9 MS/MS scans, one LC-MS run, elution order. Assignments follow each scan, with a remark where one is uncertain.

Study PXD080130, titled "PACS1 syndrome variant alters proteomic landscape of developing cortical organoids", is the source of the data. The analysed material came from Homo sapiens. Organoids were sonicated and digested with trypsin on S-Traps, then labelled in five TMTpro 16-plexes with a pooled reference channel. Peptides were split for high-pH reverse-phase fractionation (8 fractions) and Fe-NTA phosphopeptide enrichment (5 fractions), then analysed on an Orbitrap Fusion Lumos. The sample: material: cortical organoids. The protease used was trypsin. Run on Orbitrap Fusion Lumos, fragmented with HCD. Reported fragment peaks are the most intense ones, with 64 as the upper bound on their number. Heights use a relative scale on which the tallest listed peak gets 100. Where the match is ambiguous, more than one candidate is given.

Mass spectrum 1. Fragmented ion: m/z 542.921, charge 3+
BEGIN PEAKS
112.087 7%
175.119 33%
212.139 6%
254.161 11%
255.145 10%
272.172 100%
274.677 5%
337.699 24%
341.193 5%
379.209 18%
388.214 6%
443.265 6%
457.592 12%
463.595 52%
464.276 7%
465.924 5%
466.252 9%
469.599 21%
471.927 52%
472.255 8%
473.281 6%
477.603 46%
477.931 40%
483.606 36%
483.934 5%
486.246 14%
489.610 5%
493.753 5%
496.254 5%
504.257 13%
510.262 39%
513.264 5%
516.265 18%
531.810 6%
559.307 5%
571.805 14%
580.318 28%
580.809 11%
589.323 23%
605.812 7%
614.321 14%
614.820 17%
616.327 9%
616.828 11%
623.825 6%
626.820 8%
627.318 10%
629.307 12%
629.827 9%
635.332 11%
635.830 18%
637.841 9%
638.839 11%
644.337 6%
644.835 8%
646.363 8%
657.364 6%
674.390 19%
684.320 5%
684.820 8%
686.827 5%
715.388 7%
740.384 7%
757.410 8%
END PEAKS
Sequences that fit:
* (tmtpro)-SRGS(ph)PRYS(ph)PR	0.90
* (tmtpro)-S(ph)RGSPRYS(ph)PR	0.05
The doubt is over which residue is modified.
Calculated mass: 1625.7401 Da; Intensity explained: 33%
Fragment matches under the best match: immonium R-NH3 112.09, y1 175.12, y2-H2O 254.16, y2-NH3 255.15, y2 272.17, b2++ 274.68, b4-H3PO4++ 337.70, y3-H3PO4 341.19, y6-H3PO4++ 379.21, b6-H3PO4++ 464.28, y4-H3PO4 504.26, prec-H3PO4+++ 510.26, b6++ 513.26, b8-H3PO4++ 629.31, b4-H3PO4 674.39, y6-H3PO4 757.41

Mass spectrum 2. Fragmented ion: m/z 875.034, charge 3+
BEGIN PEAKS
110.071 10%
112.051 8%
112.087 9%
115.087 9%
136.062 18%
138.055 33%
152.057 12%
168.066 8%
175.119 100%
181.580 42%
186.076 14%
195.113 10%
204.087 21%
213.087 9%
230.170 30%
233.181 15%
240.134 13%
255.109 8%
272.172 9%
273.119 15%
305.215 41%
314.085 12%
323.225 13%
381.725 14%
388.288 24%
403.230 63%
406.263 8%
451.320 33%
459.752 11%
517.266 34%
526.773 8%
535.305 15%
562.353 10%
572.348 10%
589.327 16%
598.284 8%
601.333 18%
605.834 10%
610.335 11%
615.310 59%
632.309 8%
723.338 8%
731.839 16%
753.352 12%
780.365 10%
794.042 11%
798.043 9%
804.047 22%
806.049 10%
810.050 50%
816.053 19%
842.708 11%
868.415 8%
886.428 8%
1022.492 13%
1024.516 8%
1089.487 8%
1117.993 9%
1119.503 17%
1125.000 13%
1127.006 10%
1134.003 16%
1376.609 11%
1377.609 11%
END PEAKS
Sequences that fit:
* (tmtpro)-TEARSS(ph)DEENGPPSS(ph)PDLDR	0.55
* (tmtpro)-TEARS(ph)SDEENGPPSS(ph)PDLDR	0.30
* (tmtpro)-TEARSS(ph)DEENGPPS(ph)SPDLDR	0.05
The doubt is over which residue is modified.
Fragment matches under the best match: immonium R-NH3 112.09, y1 175.12, y2-NH3 273.12, tag ion 305.22, b4++ 381.73, y3 403.23, b1 406.26, b6-H3PO4++ 459.75, b7-H3PO4++ 517.27, b2 535.31, y5-NH3 598.28, y5 615.31, b11-H3PO4++ 731.84, b12-H3PO4++ 780.37, y8-H3PO4 868.42, y10-H3PO4 1022.49

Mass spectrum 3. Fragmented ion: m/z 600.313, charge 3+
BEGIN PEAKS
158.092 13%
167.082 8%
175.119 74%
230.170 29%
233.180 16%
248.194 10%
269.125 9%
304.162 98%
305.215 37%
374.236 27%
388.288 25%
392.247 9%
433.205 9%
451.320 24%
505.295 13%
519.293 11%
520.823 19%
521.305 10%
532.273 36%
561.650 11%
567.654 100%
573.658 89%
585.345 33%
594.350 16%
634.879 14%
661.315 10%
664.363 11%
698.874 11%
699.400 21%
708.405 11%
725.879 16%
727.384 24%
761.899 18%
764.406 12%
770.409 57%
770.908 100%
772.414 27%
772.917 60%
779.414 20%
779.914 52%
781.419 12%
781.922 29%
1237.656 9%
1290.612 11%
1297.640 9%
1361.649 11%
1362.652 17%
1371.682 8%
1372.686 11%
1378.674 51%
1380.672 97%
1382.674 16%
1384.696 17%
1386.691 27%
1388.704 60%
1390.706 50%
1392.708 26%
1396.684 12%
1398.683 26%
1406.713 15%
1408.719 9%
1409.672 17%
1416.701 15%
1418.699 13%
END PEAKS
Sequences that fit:
* (tmtpro)-S(ph)FSK(tmtpro)EVEER	0.90
* (tmtpro)-SFS(ph)K(tmtpro)EVEER	0.10
The doubt is over which residue is modified.
Calculated mass: 1797.9159 Da; Intensity explained: 28%
Fragment matches under the best match: y1-NH3 158.09, y1 175.12, y2 304.16, tag ion 305.22, y3 433.21, b4-H3PO4++ 520.82, b2-H3PO4 521.31, y4 532.27, prec-H3PO4+++ 567.65, b5-H3PO4++ 585.35, b6-H3PO4++ 634.88, y5 661.32, y8++ 664.36, b7-H3PO4++ 699.40

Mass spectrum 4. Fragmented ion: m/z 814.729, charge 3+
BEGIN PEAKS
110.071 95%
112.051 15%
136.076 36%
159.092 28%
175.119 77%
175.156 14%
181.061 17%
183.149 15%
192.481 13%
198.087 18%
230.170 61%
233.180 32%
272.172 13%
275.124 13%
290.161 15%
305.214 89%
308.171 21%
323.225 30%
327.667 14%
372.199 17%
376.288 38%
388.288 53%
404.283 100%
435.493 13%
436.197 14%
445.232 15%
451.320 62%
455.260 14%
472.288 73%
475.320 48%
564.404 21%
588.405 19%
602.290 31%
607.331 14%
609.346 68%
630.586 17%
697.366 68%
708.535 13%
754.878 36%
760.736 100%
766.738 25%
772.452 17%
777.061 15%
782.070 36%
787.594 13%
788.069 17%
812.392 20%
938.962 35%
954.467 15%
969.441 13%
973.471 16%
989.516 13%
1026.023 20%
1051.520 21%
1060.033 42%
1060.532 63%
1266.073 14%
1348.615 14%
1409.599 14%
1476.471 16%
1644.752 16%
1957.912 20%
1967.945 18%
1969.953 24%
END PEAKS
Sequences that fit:
* (tmtpro)-VALS(ph)DDETK(tmtpro)ETENM(ox)R	0.75
* (tmtpro)-VALSDDETK(tmtpro)ET(ph)ENM(ox)R	0.05
* (tmtpro)-VALSDDET(ph)K(tmtpro)ETENM(ox)R	0.05
The doubt is over which residue is modified.
Fragment matches under the best match: y1 175.12, tag ion 305.21, y3-CH4SO 372.20, a1 376.29, b1 404.28, y3 436.20, b2 475.32, b3 588.41, y5-CH4SO 602.29, b5-H3PO4 772.45, prec-H3PO4+++ 782.07

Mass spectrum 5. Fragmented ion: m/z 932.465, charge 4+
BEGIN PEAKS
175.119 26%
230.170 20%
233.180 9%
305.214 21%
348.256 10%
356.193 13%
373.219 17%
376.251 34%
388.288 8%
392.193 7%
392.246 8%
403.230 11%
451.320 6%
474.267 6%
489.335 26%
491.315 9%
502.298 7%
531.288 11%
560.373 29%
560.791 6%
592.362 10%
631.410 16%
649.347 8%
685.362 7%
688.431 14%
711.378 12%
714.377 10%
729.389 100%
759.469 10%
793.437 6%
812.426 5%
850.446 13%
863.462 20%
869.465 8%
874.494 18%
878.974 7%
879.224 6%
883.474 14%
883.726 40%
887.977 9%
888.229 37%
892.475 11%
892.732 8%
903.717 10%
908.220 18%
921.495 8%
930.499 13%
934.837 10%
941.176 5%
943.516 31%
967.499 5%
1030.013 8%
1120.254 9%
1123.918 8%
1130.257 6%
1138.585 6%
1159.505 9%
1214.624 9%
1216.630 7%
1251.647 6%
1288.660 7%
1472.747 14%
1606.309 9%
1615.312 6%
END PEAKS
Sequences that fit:
* (tmtpro)-ALAAGADS(ph)PK(tmtpro)TEEARPSPAPGPGT(ph)PTGTPTR	0.60
* (tmtpro)-ALAAGADS(ph)PK(tmtpro)TEEARPS(ph)PAPGPGTPTGTPTR	0.35
The doubt is over which residue is modified.
Fragment matches under the best match: y1 175.12, tag ion 305.21, a1 348.26, y3-NH3 356.19, y3 373.22, b1 376.25, y4 474.27, b2 489.34, y5 531.29, b3 560.37, y12-H3PO4++ 560.79, b4 631.41, b5 688.43, y7-H2O 711.38, y7 729.39, b6 759.47, y8-H3PO4 812.43, y18-H3PO4++ 850.45, b7 874.49, b8-H3PO4 943.52, y21-H3PO4++ 1030.01, y14-H3PO4 1288.66, y16-H3PO4 1472.75

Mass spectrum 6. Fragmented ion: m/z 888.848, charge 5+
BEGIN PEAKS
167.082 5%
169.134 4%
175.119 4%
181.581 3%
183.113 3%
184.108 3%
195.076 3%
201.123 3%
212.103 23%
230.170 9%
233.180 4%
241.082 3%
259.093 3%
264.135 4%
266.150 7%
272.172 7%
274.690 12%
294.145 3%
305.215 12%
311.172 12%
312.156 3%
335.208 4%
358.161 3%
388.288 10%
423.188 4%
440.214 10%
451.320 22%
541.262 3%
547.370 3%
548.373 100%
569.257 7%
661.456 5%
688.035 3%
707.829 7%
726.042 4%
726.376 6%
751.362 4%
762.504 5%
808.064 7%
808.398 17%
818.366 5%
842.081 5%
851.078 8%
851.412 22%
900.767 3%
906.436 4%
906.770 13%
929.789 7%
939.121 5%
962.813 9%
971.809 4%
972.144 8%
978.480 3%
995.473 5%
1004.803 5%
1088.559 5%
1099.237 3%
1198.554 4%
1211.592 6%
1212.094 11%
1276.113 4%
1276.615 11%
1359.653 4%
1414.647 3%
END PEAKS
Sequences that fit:
* (tmtpro)-GHREEEQEDLTK(tmtpro)DMDEPS(ph)PVPNVEEVTLPK(tmtpro)	0.90
Calculated mass: 4439.2025 Da; Intensity explained: 59%; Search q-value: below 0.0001
Fragment matches: y2++ 274.69, tag ion 305.22, internal VPN 311.17, internal EDL 358.16, internal PNVE 440.21, y1 451.32, y2 548.37, internal PNVEE 569.26, y3 661.46, b9++ 707.83, b13+++ 726.04, b13+++ M+1 726.38, y4 762.50, b15+++ 808.06, b15+++ M+1 808.40, b16+++ 851.08, b16+++ M+1 851.41, b13++ 1088.56, b15++ 1211.59, b15++ M+1 1212.09, b16++ 1276.11, b16++ M+1 1276.62, b9 1414.65

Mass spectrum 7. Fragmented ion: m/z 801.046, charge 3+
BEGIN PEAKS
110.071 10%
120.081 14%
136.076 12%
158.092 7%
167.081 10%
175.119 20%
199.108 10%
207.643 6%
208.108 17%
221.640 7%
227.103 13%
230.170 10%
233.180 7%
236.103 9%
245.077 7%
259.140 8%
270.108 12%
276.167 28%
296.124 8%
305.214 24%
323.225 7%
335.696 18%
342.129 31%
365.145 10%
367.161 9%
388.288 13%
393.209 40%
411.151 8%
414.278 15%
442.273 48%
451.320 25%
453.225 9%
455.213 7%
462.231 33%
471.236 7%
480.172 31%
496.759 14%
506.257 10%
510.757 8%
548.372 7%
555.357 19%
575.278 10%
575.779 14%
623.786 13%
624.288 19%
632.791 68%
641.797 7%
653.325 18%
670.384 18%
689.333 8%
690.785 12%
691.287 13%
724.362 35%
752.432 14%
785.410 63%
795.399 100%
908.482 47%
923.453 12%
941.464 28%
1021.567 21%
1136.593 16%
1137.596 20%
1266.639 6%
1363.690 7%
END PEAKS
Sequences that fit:
* (tmtpro)-HIDDSS(ph)PEDLIAAFTETR	0.85
* (tmtpro)-HIDDS(ph)SPEDLIAAFTETR	0.15
The doubt is over which residue is modified.
Calculated mass: 2400.1171 Da; Intensity explained: 63%; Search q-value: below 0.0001
Fragment matches under the best match: immonium H 110.07, immonium F 120.08, y1-NH3 158.09, y1 175.12, internal PE-CO 199.11, b1++ 221.64, internal PE 227.10, internal ED 245.08, y2-NH3 259.14, y2 276.17, tag ion 305.21, b3++ 335.70, internal PED 342.13, b4++ 393.21, a1 414.28, b1 442.27, internal PEDL 455.21, b6-H3PO4++ 471.24, y4 506.26, b2 555.36, b9-H3PO4++ 641.80, y5 653.33, b3 670.38, b9++ 690.79, b9++ M+1 691.29, y6 724.36, b4 785.41, y7 795.40, y8 908.48, b6-H3PO4 941.46, y9 1021.57, y10 1136.59, y10 M+1 1137.60

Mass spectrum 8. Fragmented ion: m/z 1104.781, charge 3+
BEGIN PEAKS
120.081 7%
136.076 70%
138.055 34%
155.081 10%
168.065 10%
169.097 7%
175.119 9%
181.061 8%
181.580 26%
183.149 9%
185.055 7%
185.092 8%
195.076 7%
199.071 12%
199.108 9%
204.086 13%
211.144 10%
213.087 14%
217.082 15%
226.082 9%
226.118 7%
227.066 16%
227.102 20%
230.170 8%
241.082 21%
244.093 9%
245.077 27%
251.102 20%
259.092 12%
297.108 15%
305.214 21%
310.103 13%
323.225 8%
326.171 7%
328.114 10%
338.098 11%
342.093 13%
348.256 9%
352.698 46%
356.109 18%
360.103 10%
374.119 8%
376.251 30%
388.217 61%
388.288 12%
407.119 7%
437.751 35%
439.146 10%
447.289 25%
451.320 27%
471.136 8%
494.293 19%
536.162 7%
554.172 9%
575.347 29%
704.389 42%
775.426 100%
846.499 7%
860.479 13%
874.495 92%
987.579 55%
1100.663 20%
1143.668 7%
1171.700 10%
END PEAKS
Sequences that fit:
* (tmtpro)-AAQEAVLLAAENEES(ph)EEDEDEEDDYD	0.85
Calculated mass: 3311.3211 Da; Intensity explained: 46%; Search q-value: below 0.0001
Fragment matches: immonium Y 136.08, y2 297.11, tag ion 305.21, internal DED-H2O 342.09, a1 348.26, internal EED-H2O 356.11, internal DED 360.10, internal EED 374.12, b1 376.25, b2 447.29, b3 575.35, b4 704.39, b5 775.43, a6 846.50, b6 874.50, b7 987.58, b8 1100.66, b9 1171.70

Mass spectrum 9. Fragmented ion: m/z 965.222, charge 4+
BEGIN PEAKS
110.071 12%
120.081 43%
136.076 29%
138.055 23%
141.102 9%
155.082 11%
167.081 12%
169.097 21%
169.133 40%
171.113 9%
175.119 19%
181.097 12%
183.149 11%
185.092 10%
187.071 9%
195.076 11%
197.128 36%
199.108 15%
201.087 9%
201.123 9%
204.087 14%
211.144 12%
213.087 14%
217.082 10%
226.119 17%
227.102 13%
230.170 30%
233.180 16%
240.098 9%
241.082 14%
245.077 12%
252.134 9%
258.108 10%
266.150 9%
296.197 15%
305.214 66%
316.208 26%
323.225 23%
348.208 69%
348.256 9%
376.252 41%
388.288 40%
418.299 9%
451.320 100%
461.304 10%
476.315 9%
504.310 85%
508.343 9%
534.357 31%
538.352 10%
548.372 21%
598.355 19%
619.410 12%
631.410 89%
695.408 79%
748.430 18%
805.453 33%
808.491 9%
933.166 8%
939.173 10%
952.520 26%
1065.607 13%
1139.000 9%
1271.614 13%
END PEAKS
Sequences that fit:
* (tmtpro)-AQPFGFIDS(ph)DTDAEEERIPAT(ph)PVVIPM(ox)K(tmtpro)	0.50
* (tmtpro)-AQPFGFIDSDT(ph)DAEEERIPAT(ph)PVVIPM(ox)K(tmtpro)	0.25
* (tmtpro)-AQPFGFIDS(ph)DT(ph)DAEEERIPATPVVIPM(ox)K(tmtpro)	0.10
The doubt is over which residue is modified.
Fragment matches under the best match: immonium F 120.08, internal PVV 296.20, tag ion 305.21, y3-CH4SO++ 316.21, y3++ 348.21, a1 348.26, b1 376.25, y1 451.32, a2 476.32, b2 504.31, y2-CH4SO 534.36, y2 598.36, y3-CH4SO 631.41, y3 695.41, b4 748.43, b5 805.45, y4 808.49, b6 952.52, b7 1065.61